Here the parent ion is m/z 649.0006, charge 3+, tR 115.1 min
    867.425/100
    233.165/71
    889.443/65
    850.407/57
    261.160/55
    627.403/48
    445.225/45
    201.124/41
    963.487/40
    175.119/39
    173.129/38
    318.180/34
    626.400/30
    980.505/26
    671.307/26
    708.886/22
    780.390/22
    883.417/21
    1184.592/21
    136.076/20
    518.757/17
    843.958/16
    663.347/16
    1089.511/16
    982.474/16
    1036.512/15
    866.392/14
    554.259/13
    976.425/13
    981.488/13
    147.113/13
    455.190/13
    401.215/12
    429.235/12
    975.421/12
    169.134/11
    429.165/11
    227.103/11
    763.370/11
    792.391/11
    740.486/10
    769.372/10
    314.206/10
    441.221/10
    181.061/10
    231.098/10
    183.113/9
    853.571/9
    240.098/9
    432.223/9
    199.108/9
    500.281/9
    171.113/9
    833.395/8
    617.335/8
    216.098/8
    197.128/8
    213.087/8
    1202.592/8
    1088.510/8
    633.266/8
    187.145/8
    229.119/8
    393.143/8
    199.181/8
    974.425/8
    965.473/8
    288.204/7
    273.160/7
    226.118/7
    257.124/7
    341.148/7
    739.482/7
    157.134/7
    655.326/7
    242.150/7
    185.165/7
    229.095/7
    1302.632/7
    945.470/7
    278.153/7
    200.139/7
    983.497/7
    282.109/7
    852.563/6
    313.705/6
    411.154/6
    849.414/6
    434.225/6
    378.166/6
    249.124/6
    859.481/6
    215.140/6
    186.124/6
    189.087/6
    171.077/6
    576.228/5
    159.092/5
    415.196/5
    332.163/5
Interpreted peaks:
* 147.113 = y1
* 159.092 = imm(W)
* 173.129 = a2
* 183.113 = b2-H2O
* 186.124 = y2-H2O
* 201.124 = b2
* 314.206 = b3
* 318.180 = y3
* 341.148 = internal PEN
* 415.196 = y4-NH3
* 429.235 = b4
* 432.223 = y4
* 455.190 = internal PENN
* 554.259 = internal PENNV
* 633.266 = y5-NH3
* 655.326 = b6
* 763.370 = y6
* 769.372 = b7
* 833.395 = y7-NH3
* 850.407 = y7
* 866.392 = b8-NH3
* 883.417 = b8
* 945.470 = y8-H2O
* 963.487 = y8
* 965.473 = b9-NH3
* 982.474 = b9
Peptide: VTIDPENNVISIW[+31.9898]NNGK
Certainty: probable, 90%
Not ruled out: none
Modifications: dioxidation on W13; Error: +10.8 ppm; Explained intensity: 28%; Bond coverage: 12 of 16; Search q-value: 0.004; Protein: DNA topoisomerase 2-alpha (Top2a, Q01320); Measured neutral mass: 1943.980 Da

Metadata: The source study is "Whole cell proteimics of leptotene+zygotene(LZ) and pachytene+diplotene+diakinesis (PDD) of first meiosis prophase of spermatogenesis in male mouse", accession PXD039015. The sample was sourced from Mus musculus. Enzyme used for proteolysis: trypsin. Fragmentation was carried out by HCD, with Q Exactive Plus as the instrument.